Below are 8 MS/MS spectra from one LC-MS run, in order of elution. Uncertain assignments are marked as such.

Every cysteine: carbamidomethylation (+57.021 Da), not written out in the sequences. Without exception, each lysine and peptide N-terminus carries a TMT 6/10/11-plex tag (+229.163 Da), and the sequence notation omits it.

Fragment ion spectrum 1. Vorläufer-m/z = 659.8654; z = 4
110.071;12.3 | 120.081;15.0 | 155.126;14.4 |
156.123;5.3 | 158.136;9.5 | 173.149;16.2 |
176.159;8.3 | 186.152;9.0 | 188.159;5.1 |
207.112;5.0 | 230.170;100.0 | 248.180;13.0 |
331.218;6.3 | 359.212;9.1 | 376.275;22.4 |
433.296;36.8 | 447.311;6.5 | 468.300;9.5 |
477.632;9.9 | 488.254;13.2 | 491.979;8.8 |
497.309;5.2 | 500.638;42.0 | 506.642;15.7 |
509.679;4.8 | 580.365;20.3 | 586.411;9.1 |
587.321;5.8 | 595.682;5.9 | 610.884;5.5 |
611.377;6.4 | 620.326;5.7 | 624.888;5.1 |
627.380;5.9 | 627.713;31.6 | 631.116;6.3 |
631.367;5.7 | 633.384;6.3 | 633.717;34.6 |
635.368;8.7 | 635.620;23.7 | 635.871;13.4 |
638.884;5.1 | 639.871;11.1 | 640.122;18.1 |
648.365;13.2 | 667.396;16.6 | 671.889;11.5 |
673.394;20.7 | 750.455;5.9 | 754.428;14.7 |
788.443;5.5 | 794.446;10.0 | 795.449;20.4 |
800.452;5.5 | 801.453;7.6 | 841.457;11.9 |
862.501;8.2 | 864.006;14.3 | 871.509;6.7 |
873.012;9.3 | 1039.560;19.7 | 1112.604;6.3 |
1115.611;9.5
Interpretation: EEVKKES[Phospho]PTSSSFGK
Estimated probability: 0.99
PTMs: phosphorylation on S7
Calculated monoisotopic mass: 2635.4281 Da
Intensity explained: 41%
Taxon: Homo sapiens
Stretches of unproven order: K4-E6, P8-T9
Identified fragments: 230.170 [cleaved tag], 433.296 [y2], 635.620 [precursor-98(4+) iso1], 376.275 [y1], 580.365 [y3], 1039.560 [y8], 667.396 [y4], 120.081 [Imm-F], 754.428 [y5], 635.871 [precursor-98(4+) iso2], 488.254 [b2], 841.457 [y6], 477.632 [b6(3+)], 359.212 [b1], 635.368 [precursor-98(4+)], 331.218 [a1], 750.455 [b7-98(2+)], 587.321 [b3]

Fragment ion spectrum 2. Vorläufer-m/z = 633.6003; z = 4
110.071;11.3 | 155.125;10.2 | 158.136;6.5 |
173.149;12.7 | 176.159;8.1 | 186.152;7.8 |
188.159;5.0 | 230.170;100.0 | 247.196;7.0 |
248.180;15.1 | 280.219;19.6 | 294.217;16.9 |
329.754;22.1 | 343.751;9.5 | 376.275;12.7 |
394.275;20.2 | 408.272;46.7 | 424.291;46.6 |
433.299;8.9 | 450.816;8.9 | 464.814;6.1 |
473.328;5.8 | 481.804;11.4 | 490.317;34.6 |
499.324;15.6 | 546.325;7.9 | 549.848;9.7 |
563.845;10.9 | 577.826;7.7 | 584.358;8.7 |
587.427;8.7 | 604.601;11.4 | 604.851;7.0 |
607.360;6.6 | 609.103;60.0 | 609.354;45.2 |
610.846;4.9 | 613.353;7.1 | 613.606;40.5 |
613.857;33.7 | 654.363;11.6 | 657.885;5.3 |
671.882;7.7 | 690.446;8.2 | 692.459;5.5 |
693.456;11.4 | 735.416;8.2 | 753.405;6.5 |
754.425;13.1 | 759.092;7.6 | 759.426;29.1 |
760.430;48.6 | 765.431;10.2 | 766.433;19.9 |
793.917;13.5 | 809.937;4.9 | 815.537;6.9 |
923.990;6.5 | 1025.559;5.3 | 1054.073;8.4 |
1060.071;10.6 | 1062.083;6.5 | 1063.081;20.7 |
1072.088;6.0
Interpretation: KVELS[Phospho]ESEEDKGGK
Estimated probability: 0.99
PTMs: phosphorylation on S5
Calculated monoisotopic mass: 2530.3703 Da
Intensity explained: 49%
Taxon: Homo sapiens
Stretches of unproven order: S5-E6
Identified fragments: 230.170 [cleaved tag], 609.103 [precursor-98(4+)], 408.272 [b3(2+)], 424.291 [y4(2+)], 609.354 [precursor-98(4+) iso1], 490.317 [y3], 294.217 [b1(2+)], 499.324 [b5-98(2+)], 793.917 [b10-98(2+)], 376.275 [y1], 654.363 [y8(2+)], 481.804 [y5(2+)], 563.845 [b6-98(2+)], 343.751 [b2(2+)], 433.299 [y2], 587.427 [b1], 546.325 [y6(2+)], 671.882 [b8-98(2+)], 815.537 [b3], 607.360 [b7-98(2+)], 923.990 [y13-98(2+)], 464.814 [b4(2+)], 610.846 [y7(2+)], 809.937 [y11-98(2+)]

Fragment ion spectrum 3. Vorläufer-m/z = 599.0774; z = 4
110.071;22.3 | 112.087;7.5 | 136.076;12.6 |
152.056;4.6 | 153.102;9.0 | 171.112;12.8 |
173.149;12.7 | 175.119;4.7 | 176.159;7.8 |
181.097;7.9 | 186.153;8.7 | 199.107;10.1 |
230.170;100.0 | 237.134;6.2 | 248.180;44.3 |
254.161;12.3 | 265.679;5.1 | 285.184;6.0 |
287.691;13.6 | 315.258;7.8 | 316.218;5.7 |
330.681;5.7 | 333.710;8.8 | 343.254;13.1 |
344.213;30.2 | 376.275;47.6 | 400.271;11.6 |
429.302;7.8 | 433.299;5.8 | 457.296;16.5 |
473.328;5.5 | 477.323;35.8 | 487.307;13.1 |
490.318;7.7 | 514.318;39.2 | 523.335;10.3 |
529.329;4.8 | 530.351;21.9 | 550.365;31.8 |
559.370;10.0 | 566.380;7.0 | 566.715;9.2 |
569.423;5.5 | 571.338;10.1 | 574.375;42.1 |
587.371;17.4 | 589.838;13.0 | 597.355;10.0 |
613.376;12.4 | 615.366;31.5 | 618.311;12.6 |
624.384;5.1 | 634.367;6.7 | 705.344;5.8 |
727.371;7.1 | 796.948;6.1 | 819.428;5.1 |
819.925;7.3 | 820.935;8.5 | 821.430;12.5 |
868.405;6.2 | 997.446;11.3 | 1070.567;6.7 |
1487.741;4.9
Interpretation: NLGTPTSST[Phospho]PRPSITPTK
Estimated probability: 0.45
Next best: NLGTPTS[Phospho]STPRPSITPTK (prob. 0.15); NLGTPT[Phospho]SSTPRPSITPTK (prob. 0.10); NLGTPTSS[Phospho]TPRPSITPTK (prob. 0.10)
These differ only in where the modification sits.
Taxon: Homo sapiens
Identified fragments for the first candidate: 230.170 [cleaved tag], 376.275 [y1], 574.375 [y3], 514.318 [b3], 477.323 [y2], 615.366 [b4], 344.213 [b1], 587.371 [a4], 457.296 [b2], 287.691 [y3(2+)], 613.376 [y9(2+)], 597.355 [b4-18], 429.302 [a2], 112.087 [Imm-R-17], 1070.567 [b9-98], 316.218 [a1]

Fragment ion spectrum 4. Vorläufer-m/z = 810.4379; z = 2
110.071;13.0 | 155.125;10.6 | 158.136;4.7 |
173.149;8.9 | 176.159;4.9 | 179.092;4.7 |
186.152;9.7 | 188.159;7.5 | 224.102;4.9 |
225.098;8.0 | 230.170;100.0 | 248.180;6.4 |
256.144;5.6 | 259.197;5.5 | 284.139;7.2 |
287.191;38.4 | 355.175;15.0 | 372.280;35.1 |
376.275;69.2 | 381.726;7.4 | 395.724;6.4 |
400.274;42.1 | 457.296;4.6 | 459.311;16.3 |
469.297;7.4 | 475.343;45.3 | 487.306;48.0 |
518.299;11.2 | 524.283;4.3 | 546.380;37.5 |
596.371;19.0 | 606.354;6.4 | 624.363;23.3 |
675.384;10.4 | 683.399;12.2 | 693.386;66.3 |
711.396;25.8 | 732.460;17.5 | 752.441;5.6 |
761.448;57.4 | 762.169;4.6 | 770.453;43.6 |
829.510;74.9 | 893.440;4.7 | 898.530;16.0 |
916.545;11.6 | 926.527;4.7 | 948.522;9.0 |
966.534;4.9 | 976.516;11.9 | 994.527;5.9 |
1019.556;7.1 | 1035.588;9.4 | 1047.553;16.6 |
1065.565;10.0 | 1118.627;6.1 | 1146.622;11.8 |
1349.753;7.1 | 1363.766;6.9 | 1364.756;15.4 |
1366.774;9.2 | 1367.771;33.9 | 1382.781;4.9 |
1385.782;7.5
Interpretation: GLSHS[Phospho]PWAVK
Estimated probability: 0.99
PTMs: phosphorylation on S5
Calculated monoisotopic mass: 1618.8638 Da
Intensity explained: 72%
Taxon: Homo sapiens
Stretches of unproven order: none
Identified fragments: 230.170 [cleaved tag], 829.510 [y5], 376.275 [y1], 693.386 [b5-98], 761.448 [precursor-98(2+)], 487.306 [b3], 475.343 [y2], 400.274 [b2], 287.191 [b1], 546.380 [y3], 372.280 [a2], 624.363 [b4], 596.371 [a4], 732.460 [y4], 1047.553 [b8-98], 459.311 [a3], 898.530 [y6-98], 355.175 [PWA internal], 110.071 [Imm-H], 976.516 [b7-98], 1146.622 [b9-98], 518.299 [y7-98(2+)], 1035.588 [y7-98], 225.098 [SH internal], 469.297 [b3-18], 284.139 [PW internal], 606.354 [b4-18], 395.724 [b6-98(2+)], 256.144 [PW-28 internal], 259.197 [a1], 524.283 [b8-98(2+)]

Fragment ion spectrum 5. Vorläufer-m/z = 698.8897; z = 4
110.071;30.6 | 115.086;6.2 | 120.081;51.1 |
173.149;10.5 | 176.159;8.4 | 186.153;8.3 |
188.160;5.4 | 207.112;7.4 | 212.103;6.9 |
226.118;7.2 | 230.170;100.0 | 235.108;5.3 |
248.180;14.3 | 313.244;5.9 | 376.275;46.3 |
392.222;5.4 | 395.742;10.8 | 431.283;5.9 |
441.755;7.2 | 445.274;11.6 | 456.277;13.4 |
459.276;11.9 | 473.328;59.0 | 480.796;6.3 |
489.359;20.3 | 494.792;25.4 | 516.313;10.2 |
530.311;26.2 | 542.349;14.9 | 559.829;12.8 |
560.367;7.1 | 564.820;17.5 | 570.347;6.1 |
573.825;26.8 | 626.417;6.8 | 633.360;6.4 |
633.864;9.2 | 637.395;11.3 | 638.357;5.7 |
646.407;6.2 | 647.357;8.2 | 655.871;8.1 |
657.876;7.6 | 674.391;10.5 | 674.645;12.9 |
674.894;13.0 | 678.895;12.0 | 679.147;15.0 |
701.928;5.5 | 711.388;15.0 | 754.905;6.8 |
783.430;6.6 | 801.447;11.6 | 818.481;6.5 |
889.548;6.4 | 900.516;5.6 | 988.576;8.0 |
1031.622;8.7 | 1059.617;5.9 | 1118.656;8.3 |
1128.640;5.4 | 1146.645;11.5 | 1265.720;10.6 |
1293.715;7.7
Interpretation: SRPFTVAASFQSTSVKS[Phospho]PK
Estimated probability: 0.75
Next best: SRPFTVAASFQSTS[Phospho]VKSPK (prob. 0.15); SRPFTVAASFQST[Phospho]SVKSPK (prob. 0.10)
These differ only in where the modification sits.
Taxon: Homo sapiens
Identified fragments for the first candidate: 230.170 [cleaved tag], 473.328 [y2], 120.081 [Imm-F], 376.275 [y1], 573.825 [b9(2+)], 530.311 [b8(2+)], 494.792 [b7(2+)], 564.820 [b9-18(2+)], 711.388 [b11(2+)], 542.349 [y3-98], 456.277 [b2-17], 674.894 [precursor-98(4+) iso2], 674.645 [precursor-98(4+) iso1], 459.276 [b6(2+)], 801.447 [b5-17], 1146.645 [b9], 637.395 [y8-98(2+)], 1265.720 [a10], 674.391 [precursor-98(4+)], 633.864 [y7-18(2+)], 1031.622 [a8], 1118.656 [a9], 647.357 [b10(2+)], 988.576 [b7], 1293.715 [b10], 207.112 [SF-28 internal], 754.905 [b12(2+)], 1059.617 [b8], 638.357 [b10-18(2+)], 900.516 [b6-17], 1128.640 [b9-18], 235.108 [SF internal]

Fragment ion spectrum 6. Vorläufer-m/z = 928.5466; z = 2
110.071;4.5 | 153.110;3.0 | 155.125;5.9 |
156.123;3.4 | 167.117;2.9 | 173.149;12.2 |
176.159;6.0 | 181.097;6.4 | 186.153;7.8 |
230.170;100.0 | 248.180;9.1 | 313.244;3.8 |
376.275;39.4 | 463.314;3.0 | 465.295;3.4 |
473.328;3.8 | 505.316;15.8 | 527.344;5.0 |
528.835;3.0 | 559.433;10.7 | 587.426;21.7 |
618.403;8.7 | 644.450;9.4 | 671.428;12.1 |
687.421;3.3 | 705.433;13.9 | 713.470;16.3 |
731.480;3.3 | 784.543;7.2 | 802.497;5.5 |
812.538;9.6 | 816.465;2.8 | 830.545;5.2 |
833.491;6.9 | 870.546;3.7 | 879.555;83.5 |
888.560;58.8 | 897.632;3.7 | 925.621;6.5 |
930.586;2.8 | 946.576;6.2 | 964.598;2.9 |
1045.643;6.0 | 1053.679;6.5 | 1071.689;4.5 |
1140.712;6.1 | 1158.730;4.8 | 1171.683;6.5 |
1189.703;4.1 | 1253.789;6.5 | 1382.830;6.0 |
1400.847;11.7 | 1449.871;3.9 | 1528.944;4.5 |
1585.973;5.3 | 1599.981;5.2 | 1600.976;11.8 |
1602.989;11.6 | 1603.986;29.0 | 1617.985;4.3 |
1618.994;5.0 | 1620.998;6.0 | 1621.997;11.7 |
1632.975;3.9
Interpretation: KGS[Phospho]VLQSIEK
Estimated probability: 0.99
PTMs: phosphorylation on S3
Calculated monoisotopic mass: 1855.0789 Da
Intensity explained: 57%
Taxon: Homo sapiens
Stretches of unproven order: none
Identified fragments: 230.170 [cleaved tag], 879.555 [precursor-98(2+)], 376.275 [y1], 587.426 [b1], 713.470 [b3-98], 505.316 [y2], 705.433 [y4], 559.433 [a1], 812.538 [b4-98], 644.450 [b2], 618.403 [y3], 833.491 [y5], 1253.789 [b8-98], 1053.679 [b6-98], 925.621 [b5-98], 1171.683 [y9-98], 946.576 [y6], 1140.712 [b7-98], 1382.830 [b9-98], 1045.643 [y7], 527.344 [b6-98(2+)], 687.421 [y4-18], 463.314 [b5-98(2+)], 816.465 [y5-17]

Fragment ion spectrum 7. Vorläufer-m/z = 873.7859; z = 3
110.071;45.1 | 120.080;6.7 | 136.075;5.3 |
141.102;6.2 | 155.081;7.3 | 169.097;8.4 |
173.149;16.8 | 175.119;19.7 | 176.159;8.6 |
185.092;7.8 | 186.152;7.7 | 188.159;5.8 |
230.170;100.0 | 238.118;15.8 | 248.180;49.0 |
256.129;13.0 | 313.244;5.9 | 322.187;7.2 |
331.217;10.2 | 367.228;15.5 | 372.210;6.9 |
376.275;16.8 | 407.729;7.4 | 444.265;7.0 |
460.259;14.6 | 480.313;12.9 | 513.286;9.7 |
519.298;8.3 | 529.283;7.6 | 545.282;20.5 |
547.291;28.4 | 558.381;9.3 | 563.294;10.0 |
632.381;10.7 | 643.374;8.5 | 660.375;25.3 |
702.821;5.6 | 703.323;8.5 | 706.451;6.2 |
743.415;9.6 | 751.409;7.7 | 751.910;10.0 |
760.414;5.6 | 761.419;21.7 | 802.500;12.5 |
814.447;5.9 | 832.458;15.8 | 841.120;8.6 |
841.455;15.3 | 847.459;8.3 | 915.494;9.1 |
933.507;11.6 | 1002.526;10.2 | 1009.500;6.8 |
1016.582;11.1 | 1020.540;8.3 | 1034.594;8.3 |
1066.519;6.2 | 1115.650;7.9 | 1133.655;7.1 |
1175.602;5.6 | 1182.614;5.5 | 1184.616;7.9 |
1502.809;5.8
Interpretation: TESITATSPAS[Phospho]MVGGKPGSFR
Estimated probability: 0.50
Next best: TESITATS[Phospho]PASMVGGKPGSFR (prob. 0.30); TESITATSPASMVGGKPGS[Phospho]FR (prob. 0.10)
These differ only in where the modification sits.
Taxon: Homo sapiens
Identified fragments for the first candidate: 230.170 [cleaved tag], 547.291 [b3], 660.375 [b4], 761.419 [b5], 545.282 [y5-18], 175.119 [y1], 832.458 [b6], 238.118 [SPA-18 internal], 841.455 [precursor-98(3+) iso1], 460.259 [b2], 256.129 [SPA internal], 933.507 [b7], 1016.582 [y8-18], 632.381 [a4], 331.217 [b1], 1002.526 [b8-18], 751.910 [y13-98(2+) iso1], 563.294 [y5], 743.415 [b5-18], 915.494 [b7-18], 841.120 [precursor-98(3+)], 519.298 [a3], 1034.594 [y8], 1020.540 [b8], 1115.650 [y9-18], 751.409 [y13-98(2+)], 529.283 [b3-18], 322.187 [y2], 1133.655 [y9], 120.080 [Imm-F], 814.447 [b6-18]

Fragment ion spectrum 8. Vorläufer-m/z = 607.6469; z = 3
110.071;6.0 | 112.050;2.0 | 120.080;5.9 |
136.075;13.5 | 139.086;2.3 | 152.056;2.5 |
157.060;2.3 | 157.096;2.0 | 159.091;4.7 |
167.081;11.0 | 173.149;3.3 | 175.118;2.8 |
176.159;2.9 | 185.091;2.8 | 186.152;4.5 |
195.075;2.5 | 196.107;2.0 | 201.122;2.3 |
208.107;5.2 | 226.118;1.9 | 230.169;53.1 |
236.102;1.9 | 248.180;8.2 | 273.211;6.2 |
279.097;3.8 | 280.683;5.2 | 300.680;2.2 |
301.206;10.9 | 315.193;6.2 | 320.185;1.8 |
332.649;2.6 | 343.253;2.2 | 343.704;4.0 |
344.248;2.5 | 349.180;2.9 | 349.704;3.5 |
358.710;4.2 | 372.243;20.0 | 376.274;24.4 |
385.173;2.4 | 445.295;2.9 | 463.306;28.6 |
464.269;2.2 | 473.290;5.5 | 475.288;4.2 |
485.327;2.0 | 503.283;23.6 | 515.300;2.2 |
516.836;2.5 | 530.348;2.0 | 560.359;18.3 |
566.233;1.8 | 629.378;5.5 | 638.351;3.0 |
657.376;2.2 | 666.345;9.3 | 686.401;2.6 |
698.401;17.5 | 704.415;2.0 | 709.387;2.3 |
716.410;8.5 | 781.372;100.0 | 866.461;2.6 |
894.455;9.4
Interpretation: AAMYDIISS[Phospho]PSK
Estimated probability: 0.98
PTMs: phosphorylation on S9
Calculated monoisotopic mass: 1819.9197 Da
Intensity explained: 75%
Taxon: Homo sapiens
Stretches of unproven order: I7-S9
Identified fragments: 781.372 [b5], 230.169 [cleaved tag], 463.306 [y2], 376.274 [y1], 503.283 [b3], 372.243 [b2], 560.359 [y3], 136.075 [Imm-Y], 167.081 [PS-18 internal], 301.206 [b1], 894.455 [b6], 666.345 [b4], 716.410 [y5-98], 315.193 [y4-98(2+)], 273.211 [a1], 629.378 [y4-98], 280.683 [y3(2+)], 358.710 [y5-98(2+)], 475.288 [a3], 279.097 [YD internal], 638.351 [a4], 445.295 [y2-18], 185.091 [PS internal], 866.461 [a6], 344.248 [a2], 201.122 [IS internal], 157.096 [PS-28 internal]

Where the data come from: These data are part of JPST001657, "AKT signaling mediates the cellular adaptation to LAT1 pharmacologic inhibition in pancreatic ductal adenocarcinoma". Derived from Homo sapiens. The study asks how pancreatic cancer cells adapt to pharmacologic inhibition of the amino acid transporter LAT1. MIA PaCa-2 cells were treated with the LAT1 inhibitor JPH203, and a second experiment combined it with the AKT inhibitor MK-2206. Each experiment is one TMT-multiplexed set: the phosphoproteomics set was enriched by IMAC and run as several fractions, and the combination set was run as two runs. The protein sample was treated with trypsin for digestion. Source instrument: Q Exactive.